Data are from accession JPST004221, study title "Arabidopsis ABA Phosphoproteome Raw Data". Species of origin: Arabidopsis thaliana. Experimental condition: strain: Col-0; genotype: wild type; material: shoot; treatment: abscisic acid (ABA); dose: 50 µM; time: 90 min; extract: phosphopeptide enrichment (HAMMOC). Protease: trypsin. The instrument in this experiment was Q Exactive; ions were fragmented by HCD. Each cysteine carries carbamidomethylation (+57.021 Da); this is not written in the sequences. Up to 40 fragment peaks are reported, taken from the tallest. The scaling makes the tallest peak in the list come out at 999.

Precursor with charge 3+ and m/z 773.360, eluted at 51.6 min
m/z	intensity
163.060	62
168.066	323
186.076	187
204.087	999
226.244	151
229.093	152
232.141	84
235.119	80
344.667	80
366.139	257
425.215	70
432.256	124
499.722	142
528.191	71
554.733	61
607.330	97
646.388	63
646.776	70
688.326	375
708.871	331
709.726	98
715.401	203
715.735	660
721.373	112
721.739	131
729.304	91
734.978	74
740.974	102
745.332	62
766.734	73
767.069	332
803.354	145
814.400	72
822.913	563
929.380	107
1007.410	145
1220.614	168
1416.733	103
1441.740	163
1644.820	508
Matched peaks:
* 232.141 = y2 +GR
* 432.256 = y4 +SL
* 646.388 = y6 +TL
* 607.330 = y12(2+)
* 229.093 = b2 +NN
* 425.215 = b4 +PV
* 168.066 = oxonium HexNAc-2H2O
* 186.076 = oxonium HexNAc-H2O
* 204.087 = oxonium HexNAc
* 366.139 = oxonium HexHexNAc
* 528.191 = oxonium Hex2HexNAc
* 721.373 = Y0(2+)
* 822.913 = Y1(2+)
* 1441.740 = Y0
* 1644.820 = Y1
Peptide: NNPVGENATLSLGR with an N-glycan of about 876 Da, composition not settled
Conf.: 0.90
Observed mass: 2317.058 Da